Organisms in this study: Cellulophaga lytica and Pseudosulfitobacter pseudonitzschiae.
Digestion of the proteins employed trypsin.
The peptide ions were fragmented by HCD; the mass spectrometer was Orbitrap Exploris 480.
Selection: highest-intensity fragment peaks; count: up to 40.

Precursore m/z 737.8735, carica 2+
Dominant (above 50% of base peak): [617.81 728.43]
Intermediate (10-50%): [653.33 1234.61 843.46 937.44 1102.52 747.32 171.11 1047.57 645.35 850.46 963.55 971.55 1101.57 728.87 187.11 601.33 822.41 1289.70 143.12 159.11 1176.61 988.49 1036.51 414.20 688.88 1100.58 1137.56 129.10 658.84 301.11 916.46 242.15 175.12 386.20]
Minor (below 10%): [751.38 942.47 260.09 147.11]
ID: SADTEKDPTEILR - confident
PTMs: none; Elemental formula: C61H103N17O25; Monoisotopic mass: 1473.7311 Da; Intensity explained: 26%; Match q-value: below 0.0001; Protein match: Glycosyl hydrolase family 32 domain protein (Celly_0406, F0RIB5); Position in protein: 362-374; Taxon: Cellulophaga lytica; Precursor neutral mass: 1473.732 Da; Order not fixed by the main ion series: S1-A2, P8-L12
What each peak is: 175.12 (y1), 601.33 (y10++), 658.84 (y11++), 728.43 (y6), 728.87 (precursor-H2O++), 747.32 (b7), 843.46 (y7), 971.55 (y8), 1100.58 (y9)